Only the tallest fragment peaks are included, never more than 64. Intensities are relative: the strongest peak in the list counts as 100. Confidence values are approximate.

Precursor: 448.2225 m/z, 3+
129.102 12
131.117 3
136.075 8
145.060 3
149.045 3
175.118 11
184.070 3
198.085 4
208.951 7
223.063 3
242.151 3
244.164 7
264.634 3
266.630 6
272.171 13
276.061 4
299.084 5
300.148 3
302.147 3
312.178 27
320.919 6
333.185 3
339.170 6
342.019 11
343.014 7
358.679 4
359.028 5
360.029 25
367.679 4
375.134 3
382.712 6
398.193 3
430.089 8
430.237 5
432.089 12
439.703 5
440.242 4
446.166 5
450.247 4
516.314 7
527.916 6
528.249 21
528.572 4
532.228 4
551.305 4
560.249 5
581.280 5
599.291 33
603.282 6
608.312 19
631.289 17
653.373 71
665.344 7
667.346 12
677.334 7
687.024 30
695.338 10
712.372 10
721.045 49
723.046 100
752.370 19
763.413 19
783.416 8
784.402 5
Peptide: GKDC(+57.02)VAIATDHR
Estimated probability: 99%
PTMs: carbamidomethylation on C4; Elemental formula: C54H91N19O19S; Calculated monoisotopic mass: 1341.6459 Da; Mass error: -0.2 ppm; Backbone bonds with an ion: 6 of 11; Protein: Proteasome subunit beta type-3 (Prosbeta3, Q9XYN7); Species: Drosophila melanogaster
Identified fragments:
175.118  y1
264.634  y4++
300.148  y5++
312.178  y2
375.134  int. DC(+57.02)V
528.249  y4
560.249  b5
581.280  y5-H2O
599.291  y5
631.289  b6
695.338  y6-NH3
712.372  y6
783.416  y7

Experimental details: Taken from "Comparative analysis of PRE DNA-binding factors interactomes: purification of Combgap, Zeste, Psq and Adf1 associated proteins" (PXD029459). The sample was taken from Drosophila melanogaster. Affinity purification coupled to mass spectrometry was used to identify proteins associated with four Polycomb Response Element DNA-binding factors (Combgap, Psq, Zeste and Adf1) in Drosophila. Nuclear extracts from S2 cells were immunoprecipitated with polyclonal antibodies against each factor or with non-immune rabbit IgG as a control, each in triplicate. S2 nuclear extract immunoprecipitated with antibody-coupled protein A Sepharose, SDS elution, TCA precipitation, SDC reduction/alkylation, trypsin digestion, SDB-RPS StageTip cleanup; nanoLC C18 reverse phase, Orbitrap Fusion Lumos, DDA with HCD. Sample details: strain: S2 cells; material: nuclear extract; extract: immunoprecipitation eluate. Proteolysis was carried out with trypsin. Instrument | Orbitrap Fusion Lumos.